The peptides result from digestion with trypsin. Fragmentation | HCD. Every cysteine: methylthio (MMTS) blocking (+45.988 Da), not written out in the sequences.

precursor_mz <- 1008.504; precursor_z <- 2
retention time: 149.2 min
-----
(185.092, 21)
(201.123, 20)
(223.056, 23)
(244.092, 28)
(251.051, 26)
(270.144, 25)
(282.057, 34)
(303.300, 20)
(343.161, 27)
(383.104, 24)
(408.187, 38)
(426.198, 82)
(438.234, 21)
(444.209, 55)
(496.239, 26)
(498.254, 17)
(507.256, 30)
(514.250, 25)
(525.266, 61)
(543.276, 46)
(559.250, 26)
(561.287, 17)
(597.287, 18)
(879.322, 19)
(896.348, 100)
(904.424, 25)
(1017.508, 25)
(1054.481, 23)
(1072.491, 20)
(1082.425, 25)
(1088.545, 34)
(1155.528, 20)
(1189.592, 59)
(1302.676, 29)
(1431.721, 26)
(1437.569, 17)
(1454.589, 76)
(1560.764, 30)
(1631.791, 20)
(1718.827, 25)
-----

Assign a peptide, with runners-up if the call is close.
* SPLSAEELTAIEDEGVLDK - 0.99

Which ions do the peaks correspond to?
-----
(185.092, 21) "b2"
(201.123, 20) "?"
(223.056, 23) "?"
(244.092, 28) "?"
(251.051, 26) "?"
(270.144, 25) "?"
(282.057, 34) "?"
(303.300, 20) "?"
(343.161, 27) "?"
(383.104, 24) "?"
(408.187, 38) "?"
(426.198, 82) "?"
(438.234, 21) "b5-H2O"
(444.209, 55) "?"
(496.239, 26) "?"
(498.254, 17) "internal-PLSAE"
(507.256, 30) "?"
(514.250, 25) "?"
(525.266, 61) "?"
(543.276, 46) "?"
(559.250, 26) "?"
(561.287, 17) "?"
(597.287, 18) "?"
(879.322, 19) "?"
(896.348, 100) "?"
(904.424, 25) "y8"
(1017.508, 25) "y9"
(1054.481, 23) "?"
(1072.491, 20) "?"
(1082.425, 25) "?"
(1088.545, 34) "y10"
(1155.528, 20) "?"
(1189.592, 59) "y11"
(1302.676, 29) "y12"
(1431.721, 26) "y13"
(1437.569, 17) "?"
(1454.589, 76) "?"
(1560.764, 30) "y14"
(1631.791, 20) "y15"
(1718.827, 25) "y16"
-----

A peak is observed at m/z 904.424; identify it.
You are looking at y8 at m/z 904.424, which corresponds to the last 8 residues (EDEGVLDK), charge 1+.

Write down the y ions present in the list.
y8, y9, y10, y11, y12, y13, y14, y15 and y16.

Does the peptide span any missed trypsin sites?
Zero.

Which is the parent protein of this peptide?
Smoothelin (Smtn, Q921U8), residues 574 to 592.